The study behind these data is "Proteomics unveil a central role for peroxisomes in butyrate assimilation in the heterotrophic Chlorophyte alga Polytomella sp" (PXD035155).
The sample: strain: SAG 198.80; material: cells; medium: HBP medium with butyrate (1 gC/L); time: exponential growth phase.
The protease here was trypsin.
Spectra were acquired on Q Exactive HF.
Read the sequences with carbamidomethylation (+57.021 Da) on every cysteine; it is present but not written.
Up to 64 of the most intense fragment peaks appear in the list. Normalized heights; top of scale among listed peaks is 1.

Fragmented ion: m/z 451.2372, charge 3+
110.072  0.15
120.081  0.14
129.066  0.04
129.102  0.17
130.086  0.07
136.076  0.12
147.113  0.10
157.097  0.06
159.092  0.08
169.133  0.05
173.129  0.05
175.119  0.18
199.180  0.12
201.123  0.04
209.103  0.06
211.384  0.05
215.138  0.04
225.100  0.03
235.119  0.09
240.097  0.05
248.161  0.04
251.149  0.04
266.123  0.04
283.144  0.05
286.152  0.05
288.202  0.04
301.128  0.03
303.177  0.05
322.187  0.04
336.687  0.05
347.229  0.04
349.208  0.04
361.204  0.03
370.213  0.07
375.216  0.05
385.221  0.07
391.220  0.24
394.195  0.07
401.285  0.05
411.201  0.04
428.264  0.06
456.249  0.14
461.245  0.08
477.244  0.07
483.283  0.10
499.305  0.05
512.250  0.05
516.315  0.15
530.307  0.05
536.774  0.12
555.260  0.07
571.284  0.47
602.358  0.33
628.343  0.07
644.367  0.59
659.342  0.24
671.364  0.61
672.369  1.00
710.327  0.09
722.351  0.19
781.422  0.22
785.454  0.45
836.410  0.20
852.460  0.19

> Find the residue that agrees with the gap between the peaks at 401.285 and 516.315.
The observed gap, 115.030, agrees with the residue mass of aspartate (D), 115.027.

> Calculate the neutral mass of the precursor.
Computed: 1350.690 Da. Method: (m/z − 1.00728) × 3.

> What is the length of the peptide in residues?
Peptide length = 11 residues.

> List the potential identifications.
EQELAHQDIIR
Match probability: 99%

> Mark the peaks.
- 644.367: y5
- 391.220: y6 2+
- 781.422: y6
- 852.460: y7
- 175.119: y1
- 516.315: y4
- 110.072: immonium H
- 483.283: y8 2+
- 240.097: b2-H2O
- 401.285: y3
- 322.187: internal LAH
- 288.202: y2

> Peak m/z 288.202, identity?
The ion observed at m/z 288.202 is y2. It represents the last 2 residues (IR), charge 1+.

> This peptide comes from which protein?
Growth arrest-specific protein 8 domain-containing protein (PPAR00522_LOCUS6208, A0A7S0URD1, Polytomella parva), residues 149 to 159.

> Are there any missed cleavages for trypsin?
None.

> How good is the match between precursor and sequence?
The m/z calculates to 451.2370, so the error is +0.4 ppm.